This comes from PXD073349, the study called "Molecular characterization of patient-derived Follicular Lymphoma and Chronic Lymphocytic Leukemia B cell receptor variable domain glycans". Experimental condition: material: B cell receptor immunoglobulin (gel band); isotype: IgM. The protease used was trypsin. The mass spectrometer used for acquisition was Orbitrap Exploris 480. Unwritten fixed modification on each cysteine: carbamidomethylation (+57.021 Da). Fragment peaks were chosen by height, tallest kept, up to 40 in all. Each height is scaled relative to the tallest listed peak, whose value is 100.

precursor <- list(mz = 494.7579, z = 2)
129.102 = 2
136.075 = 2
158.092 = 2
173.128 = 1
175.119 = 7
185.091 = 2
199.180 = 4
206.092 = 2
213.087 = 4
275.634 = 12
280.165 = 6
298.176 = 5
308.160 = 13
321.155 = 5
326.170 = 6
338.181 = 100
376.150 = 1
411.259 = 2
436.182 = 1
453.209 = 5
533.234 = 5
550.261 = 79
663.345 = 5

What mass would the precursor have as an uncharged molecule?
987.501 Da, found by subtracting 1.00728 from the m/z and multiplying the difference by 2.

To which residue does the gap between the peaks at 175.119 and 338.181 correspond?
Delta = 163.062; match: tyrosine (Y) (residue mass 163.063).

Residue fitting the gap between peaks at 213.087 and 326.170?
The gap is 113.083, which matches leucine or isoleucine (L/I), residue mass 113.084.

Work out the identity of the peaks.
{"175.119": "y1 +R", "338.181": "y2 +Y", "453.209": "y3 +D", "550.261": "y4 +P", "275.634": "y4(2+)", "663.345": "y5 +I", "213.087": "b2 +(pyro)-QT", "326.170": "b3 +I", "158.092": "y1-NH3", "321.155": "y2-NH3", "436.182": "y3-NH3", "533.234": "y4-NH3", "308.160": "b3-H2O", "185.091": "a2", "298.176": "a3", "376.150": "int(PDY)", "136.075": "Y immonium"}

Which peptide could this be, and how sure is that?
(pyro)-QTIIPDYR
P(correct): 0.99

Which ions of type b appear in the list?
b2 and b3.

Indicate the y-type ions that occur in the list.
y1, y2, y3, y4 and y5.

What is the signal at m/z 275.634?
The peak at m/z 275.634 is assigned to y4(2+), which represents the last 4 residues (PDYR), charge 2+.

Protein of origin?
Immunoglobulin heavy constant gamma 1 (IGHG1, P01857), residues 385 to 392; it is shared, with other genes numbering 1.